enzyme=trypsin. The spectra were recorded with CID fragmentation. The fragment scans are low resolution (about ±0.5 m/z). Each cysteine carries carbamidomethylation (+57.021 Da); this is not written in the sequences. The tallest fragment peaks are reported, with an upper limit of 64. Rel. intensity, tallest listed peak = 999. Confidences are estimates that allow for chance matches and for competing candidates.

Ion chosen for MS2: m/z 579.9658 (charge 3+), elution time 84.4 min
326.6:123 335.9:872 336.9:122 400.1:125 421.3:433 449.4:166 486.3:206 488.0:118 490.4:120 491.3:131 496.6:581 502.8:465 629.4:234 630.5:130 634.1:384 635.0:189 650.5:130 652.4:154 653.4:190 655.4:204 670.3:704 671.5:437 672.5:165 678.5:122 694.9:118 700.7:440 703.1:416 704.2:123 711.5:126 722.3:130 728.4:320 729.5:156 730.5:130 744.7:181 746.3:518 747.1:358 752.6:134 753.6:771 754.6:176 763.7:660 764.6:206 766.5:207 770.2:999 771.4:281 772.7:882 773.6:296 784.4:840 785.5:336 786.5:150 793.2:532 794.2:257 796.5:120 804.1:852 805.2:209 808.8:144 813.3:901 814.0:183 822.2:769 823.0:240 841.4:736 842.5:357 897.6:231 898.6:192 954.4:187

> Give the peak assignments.
y5 = 655.4, y6 +D = 770.2, y7 +A = 841.4, y7++ = 421.3, y8 +I = 954.4, y12++ = 703.1, y13++ +T = 753.6, y13+++ = 502.8, y14++ +T = 804.1, b7 = 784.4, b8 +I = 897.6, b8++ = 449.4, b14++ = 796.5, b6-H2O = 653.4, y6 isotope = 771.4, b7 isotope = 785.5, y7 isotope = 842.5

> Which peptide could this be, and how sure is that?
MTTHSLLIADELEHK [99%]

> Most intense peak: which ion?
m/z 770.2 corresponds to y6, i.e. the last 6 residues (DELEHK), charge 1+.